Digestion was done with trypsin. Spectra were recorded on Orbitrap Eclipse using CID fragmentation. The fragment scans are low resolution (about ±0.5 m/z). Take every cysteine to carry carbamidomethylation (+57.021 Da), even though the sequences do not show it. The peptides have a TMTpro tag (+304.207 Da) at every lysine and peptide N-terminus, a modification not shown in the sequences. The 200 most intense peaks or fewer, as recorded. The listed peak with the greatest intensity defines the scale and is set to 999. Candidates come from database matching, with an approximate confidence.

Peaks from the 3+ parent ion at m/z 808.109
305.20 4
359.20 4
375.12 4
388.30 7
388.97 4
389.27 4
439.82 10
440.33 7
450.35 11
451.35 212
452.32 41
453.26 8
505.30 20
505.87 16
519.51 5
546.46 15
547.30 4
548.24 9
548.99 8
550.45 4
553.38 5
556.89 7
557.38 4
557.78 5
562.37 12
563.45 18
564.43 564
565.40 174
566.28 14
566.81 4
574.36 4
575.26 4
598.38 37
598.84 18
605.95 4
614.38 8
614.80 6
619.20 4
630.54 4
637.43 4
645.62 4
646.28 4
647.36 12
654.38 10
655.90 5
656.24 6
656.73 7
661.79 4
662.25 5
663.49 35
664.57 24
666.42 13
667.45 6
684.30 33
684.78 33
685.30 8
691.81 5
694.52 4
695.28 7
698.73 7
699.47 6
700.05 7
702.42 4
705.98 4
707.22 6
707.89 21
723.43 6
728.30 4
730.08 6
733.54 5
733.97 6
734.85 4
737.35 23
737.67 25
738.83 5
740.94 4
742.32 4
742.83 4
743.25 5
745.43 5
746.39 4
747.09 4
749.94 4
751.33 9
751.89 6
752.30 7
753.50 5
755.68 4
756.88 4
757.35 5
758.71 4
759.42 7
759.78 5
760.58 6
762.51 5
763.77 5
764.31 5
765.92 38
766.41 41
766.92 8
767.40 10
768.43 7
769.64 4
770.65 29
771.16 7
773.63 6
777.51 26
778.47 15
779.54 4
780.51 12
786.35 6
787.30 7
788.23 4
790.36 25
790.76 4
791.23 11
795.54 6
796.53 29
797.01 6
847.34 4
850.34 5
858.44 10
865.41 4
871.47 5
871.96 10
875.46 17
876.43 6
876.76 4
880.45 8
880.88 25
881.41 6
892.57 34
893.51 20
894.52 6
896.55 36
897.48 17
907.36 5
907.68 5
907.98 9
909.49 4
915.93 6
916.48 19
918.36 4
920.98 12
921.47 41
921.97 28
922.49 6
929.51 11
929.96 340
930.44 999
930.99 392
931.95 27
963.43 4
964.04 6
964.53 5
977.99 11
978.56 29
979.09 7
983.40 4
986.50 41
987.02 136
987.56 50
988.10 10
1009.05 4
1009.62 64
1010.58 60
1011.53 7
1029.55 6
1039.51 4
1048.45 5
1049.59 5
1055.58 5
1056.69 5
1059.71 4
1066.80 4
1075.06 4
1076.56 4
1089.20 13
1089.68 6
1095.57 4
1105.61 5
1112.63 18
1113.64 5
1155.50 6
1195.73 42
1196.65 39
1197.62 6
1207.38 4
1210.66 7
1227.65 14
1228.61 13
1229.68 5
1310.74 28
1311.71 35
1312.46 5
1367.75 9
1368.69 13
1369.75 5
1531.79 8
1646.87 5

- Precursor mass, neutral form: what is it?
  Taking the proton mass 1.00728 off the m/z and then multiplying by 3 gives 2421.305 Da.

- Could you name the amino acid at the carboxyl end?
  Lysine, i.e. K.

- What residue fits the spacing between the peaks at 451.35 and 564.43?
  Here the gap is 113.08, a match for leucine or isoleucine (L/I) with its residue mass of 113.08.

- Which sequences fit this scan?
  TFLTELWDGYDNVLK
Certainty: 0.99

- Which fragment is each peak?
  {"930.44": "b13²⁺", "564.43": "y2", "451.35": "y1", "565.40": "y2 isotope", "1009.62": "b6", "1195.73": "b7", "986.50": "b14²⁺", "452.32": "y1 isotope", "1196.65": "b7 isotope", "765.92": "b10²⁺", "598.38": "b7²⁺", "896.55": "b5", "663.49": "y3", "892.57": "y5", "684.30": "b9²⁺", "1310.74": "b8", "777.51": "y4", "893.51": "y5 isotope", "897.48": "b5 isotope", "778.47": "y4 isotope"}

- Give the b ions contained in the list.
  b5, b6, b7, b8, b9, b10, b13 and b14.

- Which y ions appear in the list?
  y1, y2, y3, y4 and y5.